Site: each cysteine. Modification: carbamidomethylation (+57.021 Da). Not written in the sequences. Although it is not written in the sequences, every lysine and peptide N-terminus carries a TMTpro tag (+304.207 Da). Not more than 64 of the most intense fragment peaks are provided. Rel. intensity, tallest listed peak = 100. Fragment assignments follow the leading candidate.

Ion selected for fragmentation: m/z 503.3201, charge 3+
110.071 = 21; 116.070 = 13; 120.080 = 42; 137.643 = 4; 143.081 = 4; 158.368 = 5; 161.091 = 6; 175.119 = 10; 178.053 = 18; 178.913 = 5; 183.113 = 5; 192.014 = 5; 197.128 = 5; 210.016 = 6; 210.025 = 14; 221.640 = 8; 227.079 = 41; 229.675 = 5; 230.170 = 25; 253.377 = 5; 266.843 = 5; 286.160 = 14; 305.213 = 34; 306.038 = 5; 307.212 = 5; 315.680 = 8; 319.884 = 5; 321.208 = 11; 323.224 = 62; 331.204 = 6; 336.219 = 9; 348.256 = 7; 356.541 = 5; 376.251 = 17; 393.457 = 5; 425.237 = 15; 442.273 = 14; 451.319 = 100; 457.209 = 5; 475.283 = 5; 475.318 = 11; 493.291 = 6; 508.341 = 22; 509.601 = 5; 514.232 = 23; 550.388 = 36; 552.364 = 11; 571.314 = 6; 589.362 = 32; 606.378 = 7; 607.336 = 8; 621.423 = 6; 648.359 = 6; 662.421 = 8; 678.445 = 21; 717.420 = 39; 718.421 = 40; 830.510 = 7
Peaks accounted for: y1 +K at 451.319 | y2 +V at 550.388 | y3 +Q at 678.445 | b1 +A at 376.251 | b2 +V at 475.318 | b3 +N at 589.362 | b5 +AG at 717.420 | b6 +L at 830.510 | a1 at 348.256 | tag ion at 305.213
Match: AVNAGLQVK (near certain, 99%)
Modified residues: only the fixed ones | Intensity explained: 35% | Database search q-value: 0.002

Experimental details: The sample was digested using trypsin. Instrument = Orbitrap Exploris 480. The peak lists were processed by MaxQuant, which moves fragments of known charge to their 1+ m/z.